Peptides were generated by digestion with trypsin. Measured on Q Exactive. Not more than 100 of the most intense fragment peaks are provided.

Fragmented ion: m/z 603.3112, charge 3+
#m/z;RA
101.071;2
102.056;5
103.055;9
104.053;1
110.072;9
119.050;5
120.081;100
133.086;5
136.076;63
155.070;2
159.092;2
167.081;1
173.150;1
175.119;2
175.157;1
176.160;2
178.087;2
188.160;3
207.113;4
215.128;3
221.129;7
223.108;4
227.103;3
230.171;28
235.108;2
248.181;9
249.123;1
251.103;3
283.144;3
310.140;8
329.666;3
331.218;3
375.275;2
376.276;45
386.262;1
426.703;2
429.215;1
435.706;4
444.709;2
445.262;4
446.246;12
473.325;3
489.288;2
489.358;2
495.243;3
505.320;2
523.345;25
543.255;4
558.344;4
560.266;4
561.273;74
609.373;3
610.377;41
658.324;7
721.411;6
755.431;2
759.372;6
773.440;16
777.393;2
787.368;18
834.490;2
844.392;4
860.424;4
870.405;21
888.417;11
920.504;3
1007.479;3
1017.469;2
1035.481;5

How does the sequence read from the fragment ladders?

Precursor record: m/z 603.3112 | charge 3+ | neutral mass 1806.912 Da.

The y ladder begins at 19.018 (water plus a proton) and is read from the C-terminus:
y1 376.276: +357.258 = K(+229.16)
y2 523.345: +147.069 = F
y3 610.377: +87.032 = S
y4 773.440: +163.063 = Y
y5 920.504: +147.064 = F
The gap from the last y ion to the whole peptide (MH+) is 887.42, which corresponds to an open gap

Series: b; read from: N-terminus; start: a proton (1.007):
b1 331.218: +330.211 = T with the terminal +229.16
b2 446.246: +115.028 = D
b3 561.273: +115.027 = D
b4 658.324: +97.051 = P
b5 787.368: +129.044 = E
b6 888.417: +101.049 = T
b7 1035.481: +147.064 = F

[+229.1629]-TDDPETFYSFK[+229.1629] is the matched peptide, and its calculated mass is 1806.908 Da.

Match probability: 0.99
Peak identities: imm. E at 102.06 | imm. F at 120.08 | imm. Y at 136.08 | internal-SF-28 at 207.11 | internal-TF-28 at 221.13 | internal-YS-28 at 223.11 | internal-PE at 227.10 | tag ion at 230.17 | internal-SF at 235.11 | internal-TF at 249.12 | internal-YS at 251.10 | b1 at 331.22 | y1 at 376.28 | b2 at 446.25 | y2 at 523.35 | b3 at 561.27 | y3 at 610.38 | b4 at 658.32 | y4-18 at 755.43 | a5 at 759.37 | y4 at 773.44 | b5 at 787.37 | a6 at 860.42 | b6-18 at 870.41 | b6 at 888.42 | y5 at 920.50 | b7-18 at 1017.47 | b7 at 1035.48